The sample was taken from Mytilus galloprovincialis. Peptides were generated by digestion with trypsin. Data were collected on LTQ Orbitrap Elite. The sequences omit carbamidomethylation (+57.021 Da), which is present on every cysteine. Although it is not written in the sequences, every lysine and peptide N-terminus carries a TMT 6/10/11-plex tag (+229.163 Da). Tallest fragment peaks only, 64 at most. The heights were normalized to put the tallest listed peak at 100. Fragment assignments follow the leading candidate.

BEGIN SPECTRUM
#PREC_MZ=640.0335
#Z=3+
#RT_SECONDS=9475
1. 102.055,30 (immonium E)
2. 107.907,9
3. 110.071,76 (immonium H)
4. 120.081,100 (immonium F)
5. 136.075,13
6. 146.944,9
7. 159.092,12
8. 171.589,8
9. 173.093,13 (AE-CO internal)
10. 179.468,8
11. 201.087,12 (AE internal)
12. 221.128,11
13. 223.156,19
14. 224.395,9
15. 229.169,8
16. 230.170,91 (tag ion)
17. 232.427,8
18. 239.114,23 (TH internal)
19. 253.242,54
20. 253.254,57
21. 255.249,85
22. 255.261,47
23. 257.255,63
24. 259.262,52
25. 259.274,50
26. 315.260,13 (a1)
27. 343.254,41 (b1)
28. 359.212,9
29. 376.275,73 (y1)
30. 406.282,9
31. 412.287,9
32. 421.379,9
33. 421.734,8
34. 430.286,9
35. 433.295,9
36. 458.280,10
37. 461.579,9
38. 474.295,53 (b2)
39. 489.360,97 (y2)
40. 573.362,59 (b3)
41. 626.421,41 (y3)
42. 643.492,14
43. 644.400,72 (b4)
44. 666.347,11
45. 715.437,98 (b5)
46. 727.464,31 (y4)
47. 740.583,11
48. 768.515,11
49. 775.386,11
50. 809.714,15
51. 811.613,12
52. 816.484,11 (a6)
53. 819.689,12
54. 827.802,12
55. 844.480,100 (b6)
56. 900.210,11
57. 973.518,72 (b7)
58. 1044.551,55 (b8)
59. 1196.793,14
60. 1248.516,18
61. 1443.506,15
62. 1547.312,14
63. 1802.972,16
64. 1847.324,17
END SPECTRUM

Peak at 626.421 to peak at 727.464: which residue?
The observed gap, 101.043, agrees with the residue mass of threonine (T), 101.048.

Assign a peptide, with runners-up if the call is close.
LMVAAEEAFTHIK, 0.99

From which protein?
Vang-like protein (MGAL_10B017158, A0A8B6HGK5), residues 377 to 389.

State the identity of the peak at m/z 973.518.
It is b7 at m/z 973.518: the first 7 residues (LMVAAEE), charge 1+.

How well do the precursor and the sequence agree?
Calc. m/z 640.0339, error -0.7 ppm.

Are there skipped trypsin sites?
Zero missed sites.